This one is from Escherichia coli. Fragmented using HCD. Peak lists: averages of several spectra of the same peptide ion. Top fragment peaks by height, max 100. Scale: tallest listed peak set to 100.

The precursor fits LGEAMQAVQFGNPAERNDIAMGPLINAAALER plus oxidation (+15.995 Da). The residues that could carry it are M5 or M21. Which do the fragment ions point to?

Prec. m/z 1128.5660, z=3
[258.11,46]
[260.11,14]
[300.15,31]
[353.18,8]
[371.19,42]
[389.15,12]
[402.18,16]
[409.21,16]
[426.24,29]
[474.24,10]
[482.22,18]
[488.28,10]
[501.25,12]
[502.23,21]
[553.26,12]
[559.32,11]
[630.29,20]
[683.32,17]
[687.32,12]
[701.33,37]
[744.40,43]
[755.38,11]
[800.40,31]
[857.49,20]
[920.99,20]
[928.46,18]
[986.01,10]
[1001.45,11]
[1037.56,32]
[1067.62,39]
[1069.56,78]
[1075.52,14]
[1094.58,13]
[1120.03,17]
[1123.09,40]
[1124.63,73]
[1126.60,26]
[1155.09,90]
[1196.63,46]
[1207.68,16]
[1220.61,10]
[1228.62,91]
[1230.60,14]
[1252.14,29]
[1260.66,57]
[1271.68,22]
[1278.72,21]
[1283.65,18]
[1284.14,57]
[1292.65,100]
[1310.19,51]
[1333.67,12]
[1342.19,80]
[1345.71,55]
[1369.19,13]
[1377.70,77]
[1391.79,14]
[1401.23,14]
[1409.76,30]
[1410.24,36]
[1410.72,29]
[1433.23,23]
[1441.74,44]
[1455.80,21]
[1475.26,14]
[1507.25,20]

y22²⁺ at 1155.09, y23²⁺ at 1228.62 and y24²⁺ at 1292.65: consistent with M21, not with M5. The site is M21, and the peptide is written LGEAMQAVQFGNPAERNDIAM(ox)GPLINAAALER.

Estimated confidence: firm
Marked peaks:
- 1292.65: y24²⁺
- 1228.62: y23²⁺
- 1155.09: y22²⁺
- 1342.19: y25²⁺
- 1069.56: y20²⁺
- 1124.63: y11
- 1284.14: y24-NH3²⁺
- 1260.66: y24-CH4SO²⁺
- 1310.19: y25-CH4SO²⁺
- 258.11: int GEA
- 1196.63: y23-CH4SO²⁺
- 1441.74: y27²⁺
- 744.40: y7
- 371.19: b4
- 1123.09: y22-CH4SO²⁺
- 1067.62: y10
- 701.33: b7
- 1037.56: y20-CH4SO²⁺
- 800.40: b8
- 300.15: b3
- 1433.23: y27-NH3²⁺
- 1271.68: y12
- 1455.80: y14
- 502.23: b5
- 1278.72: y13-CH4SO
- 1507.25: y28²⁺
- 920.99: y17²⁺
- 630.29: b6
- 857.49: y8
- 928.46: b9
- 1283.65: y24-H2O²⁺
- 683.32: b7-H2O
- 1207.68: y12-CH4SO
- 402.18: int AMQA
- 260.11: int MQ
- 1391.79: y14-CH4SO
- 1075.52: b10
- 1475.26: y28-CH4SO²⁺
- 389.15: int GEAM
- 1333.67: y25-NH3²⁺
- 559.32: y5
- 488.28: y4
- 474.24: a5
- 353.18: b4-H2O